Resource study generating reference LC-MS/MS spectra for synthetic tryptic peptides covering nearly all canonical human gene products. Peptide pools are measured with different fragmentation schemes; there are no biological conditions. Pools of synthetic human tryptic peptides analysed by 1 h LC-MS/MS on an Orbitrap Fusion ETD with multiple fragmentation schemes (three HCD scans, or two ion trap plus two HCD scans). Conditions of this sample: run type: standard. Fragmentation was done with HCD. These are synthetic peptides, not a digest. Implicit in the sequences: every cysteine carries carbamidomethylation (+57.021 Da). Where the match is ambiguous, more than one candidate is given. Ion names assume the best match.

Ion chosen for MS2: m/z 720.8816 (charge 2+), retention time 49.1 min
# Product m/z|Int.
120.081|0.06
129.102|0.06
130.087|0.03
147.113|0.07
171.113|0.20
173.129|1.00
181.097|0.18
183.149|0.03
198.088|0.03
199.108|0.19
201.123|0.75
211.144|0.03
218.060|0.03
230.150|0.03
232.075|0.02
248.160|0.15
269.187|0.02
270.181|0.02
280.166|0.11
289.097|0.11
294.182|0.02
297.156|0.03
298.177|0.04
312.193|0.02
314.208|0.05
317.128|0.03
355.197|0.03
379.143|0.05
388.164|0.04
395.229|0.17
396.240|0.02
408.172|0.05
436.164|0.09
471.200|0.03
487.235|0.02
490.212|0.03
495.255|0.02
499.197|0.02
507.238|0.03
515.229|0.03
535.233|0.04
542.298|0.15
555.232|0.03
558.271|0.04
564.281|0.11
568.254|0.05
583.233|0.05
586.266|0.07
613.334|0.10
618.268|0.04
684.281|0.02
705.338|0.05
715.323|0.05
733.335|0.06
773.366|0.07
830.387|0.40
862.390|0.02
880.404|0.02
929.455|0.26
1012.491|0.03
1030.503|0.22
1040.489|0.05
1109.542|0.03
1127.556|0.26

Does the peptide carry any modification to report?
None to report.

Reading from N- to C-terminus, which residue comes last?
K, lysine.

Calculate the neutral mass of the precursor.
With 1.00728 as the proton mass, (m/z − 1.00728) × 2 = 1439.749 Da.

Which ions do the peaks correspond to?
147.113 is y1 +K | 248.160 is y2 +T | 395.229 is y3 +F | 542.298 is y4 +F | 613.334 is y5 +A | 773.366 is y6 +C | 830.387 is y7 +G | 929.455 is y8 +V | 1030.503 is y9 +T | 1127.556 is y10 +P | 564.281 is y10²⁺ | 201.123 is b2 +SI | 314.208 is b3 +L | 129.102 is y1-H2O | 130.087 is y1-NH3 | 230.150 is y2-H2O | 1012.491 is y9-H2O | 507.238 is y9-NH3²⁺ | 1109.542 is y10-H2O | 173.129 is a2 | 171.113 is PT-CO internal | 181.097 is PT-H2O internal | 183.149 is LP-CO internal | 199.108 is PT internal | 211.144 is LP internal | 218.060 is GC internal | 232.075 is CA internal | 280.166 is PTV-H2O internal | 289.097 is GCA internal | 294.182 is LPT-H2O internal | 298.177 is PTV internal | 312.193 is LPT internal | 317.128 is VGC internal | 355.197 is PTVG internal | 379.143 is CAF internal | 388.164 is VGCA internal | 436.164 is GCAF internal | 515.229 is PTVGC internal | 586.266 is PTVGCA internal | 120.081 is imm(F)

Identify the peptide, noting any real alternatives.
SILPTVGCAFFTK (firm, 99%)

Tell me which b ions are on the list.
b2 and b3.

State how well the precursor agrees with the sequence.
The calculated value is m/z 720.8814, and the resulting error is +0.3 ppm.

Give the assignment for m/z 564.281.
m/z 564.281 = y10²⁺; the last 10 residues (PTVGCAFFTK), charge 2+.

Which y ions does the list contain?
y1, y2, y3, y4, y5, y6, y7, y8, y9 and y10.